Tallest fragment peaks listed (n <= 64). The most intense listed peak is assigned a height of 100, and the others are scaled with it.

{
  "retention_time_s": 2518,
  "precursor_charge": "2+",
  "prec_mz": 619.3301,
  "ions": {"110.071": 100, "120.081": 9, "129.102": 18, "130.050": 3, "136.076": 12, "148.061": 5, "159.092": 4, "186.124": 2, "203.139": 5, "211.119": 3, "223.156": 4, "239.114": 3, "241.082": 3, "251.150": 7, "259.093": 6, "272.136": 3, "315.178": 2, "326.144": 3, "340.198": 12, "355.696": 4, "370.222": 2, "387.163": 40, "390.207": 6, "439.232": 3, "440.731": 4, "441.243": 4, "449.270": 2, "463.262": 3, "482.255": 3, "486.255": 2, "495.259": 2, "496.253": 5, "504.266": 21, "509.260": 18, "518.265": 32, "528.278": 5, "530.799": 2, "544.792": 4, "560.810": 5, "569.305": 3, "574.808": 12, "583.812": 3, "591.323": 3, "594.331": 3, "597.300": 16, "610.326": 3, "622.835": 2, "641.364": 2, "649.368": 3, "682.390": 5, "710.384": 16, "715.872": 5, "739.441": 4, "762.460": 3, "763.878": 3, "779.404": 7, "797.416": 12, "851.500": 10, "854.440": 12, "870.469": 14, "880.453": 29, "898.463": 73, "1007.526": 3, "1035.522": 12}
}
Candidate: RDDPIISTHLA (99%)
Mods: none
Elemental formula: C53H88N16O18
Precursor mass error: -0.5 ppm
Matched intensity: 76%
Backbone bonds with an ion: 8 of 10
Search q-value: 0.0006
From protein: 26S proteasome non-ATPase regulatory subunit 11 (PSMD11, O00231)
Position in protein: 314-324
Species: Homo sapiens
Residues the ladder does not order: R1-D2, P4-I5
Assigned peaks: 203.139 y2; 340.198 y3; 441.243 y4; 528.278 y5; 641.364 y6; 851.500 y8; 272.136 b2; 387.163 b3; 597.300 b5; 710.384 b6; 355.696 b6++; 797.416 b7; 898.463 b8; 1035.522 b9; 518.265 b9++; 574.808 b10++; 779.404 b7-H2O; 390.207 b7-H2O++; 880.453 b8-H2O; 440.731 b8-H2O++; 509.260 b9-H2O++; 569.305 a5; 682.390 a6; 870.469 a8; 1007.526 a9; 610.326 p-H2O++; 211.119 internal TH-CO; 223.156 internal HL-CO; 239.114 internal TH; 251.150 internal HL; 326.144 internal STH; 439.232 internal ISTH; 649.368 internal PIISTH; 110.071 H immonium

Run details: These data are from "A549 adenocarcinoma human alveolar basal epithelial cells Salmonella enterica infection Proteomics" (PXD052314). The study covers Escherichia coli and Homo sapiens. The sample: strain: A549; material: cells. Enzyme: none (no digestion step). Instrument used: Orbitrap Exploris 480. Fragmentation used: HCD.